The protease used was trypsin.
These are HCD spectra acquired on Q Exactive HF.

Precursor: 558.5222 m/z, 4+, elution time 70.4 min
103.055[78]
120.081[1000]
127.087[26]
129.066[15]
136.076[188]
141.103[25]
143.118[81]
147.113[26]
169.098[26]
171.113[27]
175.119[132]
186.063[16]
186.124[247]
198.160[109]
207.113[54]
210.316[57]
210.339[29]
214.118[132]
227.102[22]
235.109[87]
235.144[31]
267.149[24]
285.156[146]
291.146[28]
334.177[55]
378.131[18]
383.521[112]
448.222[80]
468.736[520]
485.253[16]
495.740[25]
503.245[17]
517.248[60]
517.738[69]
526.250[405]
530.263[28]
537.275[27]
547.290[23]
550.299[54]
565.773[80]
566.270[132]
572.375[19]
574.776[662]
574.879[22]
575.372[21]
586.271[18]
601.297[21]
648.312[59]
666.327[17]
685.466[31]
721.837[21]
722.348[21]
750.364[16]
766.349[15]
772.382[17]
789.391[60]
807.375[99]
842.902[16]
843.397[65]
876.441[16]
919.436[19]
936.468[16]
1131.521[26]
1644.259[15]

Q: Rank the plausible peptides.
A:
* NVAYVAGGGFFPN(+0.98)GGRENTFR [firm, 99%]

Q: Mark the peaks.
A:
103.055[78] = unknown
120.081[1000] = immonium F
127.087[26] = unknown
129.066[15] = internal AG
136.076[188] = immonium Y
141.103[25] = unknown
143.118[81] = internal VA-CO
147.113[26] = unknown
169.098[26] = unknown
171.113[27] = internal VA
175.119[132] = y1
186.063[16] = unknown
186.124[247] = a2
198.160[109] = unknown
207.113[54] = internal AY-CO
210.316[57] = unknown
210.339[29] = unknown
214.118[132] = b2
227.102[22] = unknown
235.109[87] = internal AY
235.144[31] = unknown
267.149[24] = b3-H2O
285.156[146] = b3
291.146[28] = unknown
334.177[55] = internal VAY
378.131[18] = unknown
383.521[112] = y10+++
448.222[80] = b4
468.736[520] = y8++
485.253[16] = unknown
495.740[25] = unknown
503.245[17] = unknown
517.248[60] = y9-H2O++
517.738[69] = y9-NH3++
526.250[405] = y9++
530.263[28] = b5-NH3
537.275[27] = y4
547.290[23] = b5
550.299[54] = unknown
565.773[80] = y10-H2O++
566.270[132] = y10-NH3++
572.375[19] = unknown
574.776[662] = y10++
574.879[22] = unknown
575.372[21] = unknown
586.271[18] = unknown
601.297[21] = b6-NH3
648.312[59] = y11++
666.327[17] = y5
685.466[31] = unknown
721.837[21] = y12++
722.348[21] = unknown
750.364[16] = y13++
766.349[15] = unknown
772.382[17] = unknown
789.391[60] = b9
807.375[99] = y15++
842.902[16] = y16++
843.397[65] = unknown
876.441[16] = unknown
919.436[19] = b10-NH3
936.468[16] = b10
1131.521[26] = y10-NH3
1644.259[15] = unknown

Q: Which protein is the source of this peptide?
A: Aminotransferase (CD630_36640, Q181R8), residues 348 to 368.

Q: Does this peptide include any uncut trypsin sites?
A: Cleavage did not occur after R16; the total is 1.